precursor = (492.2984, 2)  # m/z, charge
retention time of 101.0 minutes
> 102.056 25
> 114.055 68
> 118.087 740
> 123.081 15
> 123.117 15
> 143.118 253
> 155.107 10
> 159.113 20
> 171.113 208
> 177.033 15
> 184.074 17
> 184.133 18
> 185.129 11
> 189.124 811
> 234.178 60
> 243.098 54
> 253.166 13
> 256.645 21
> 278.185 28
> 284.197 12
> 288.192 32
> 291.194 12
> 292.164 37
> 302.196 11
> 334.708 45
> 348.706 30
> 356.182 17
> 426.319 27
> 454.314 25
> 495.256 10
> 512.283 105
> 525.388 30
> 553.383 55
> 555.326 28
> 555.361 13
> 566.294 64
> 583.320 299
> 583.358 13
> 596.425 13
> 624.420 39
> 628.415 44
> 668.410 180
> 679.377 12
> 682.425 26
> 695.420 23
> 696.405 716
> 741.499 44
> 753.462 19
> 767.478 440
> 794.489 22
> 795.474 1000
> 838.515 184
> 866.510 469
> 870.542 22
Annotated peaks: 118.087 y1+ +V, 189.124 y2+ +A, 288.192 y3+ +V, 628.415 y6+ +RAL, 741.499 y7+ +L, 870.542 y8+ +E, 114.055 b1+ +[+42.0106]-A, 243.098 b2+ +E, 356.182 b3+ +L, 512.283 b4+ +R, 256.645 b4++, 583.320 b5+ +A, 292.164 b5++, 696.405 b6+ +L, 348.706 b6++, 795.474 b7+ +V, 866.510 b8+ +A, 171.113 y2-H2O+, 495.256 b4-NH3+, 566.294 b5-NH3+, 679.377 b6-NH3+, 555.326 a5+, 668.410 a6+, 767.478 a7+, 838.515 a8+, 185.129 int AL, 284.197 int ALV, 454.314 int LRAL, 102.056 E immonium
Peptide: [+42.0106]-AELRALVAV
Confidence: 0.99
Mods: acetylation on the N-terminus
Chemical formula: C44H78N12O13
Monoisotopic mass: 982.5811 Da
Mass error: +1.1 ppm
Intensity explained: 88%
Bond coverage: 8 of 8
Observed mass: 982.582 Da

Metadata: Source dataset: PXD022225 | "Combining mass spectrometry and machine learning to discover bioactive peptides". The sample comes from Mus musculus. No enzymatic digestion preceded the measurement of these peptides. Fragment ions were generated by HCD.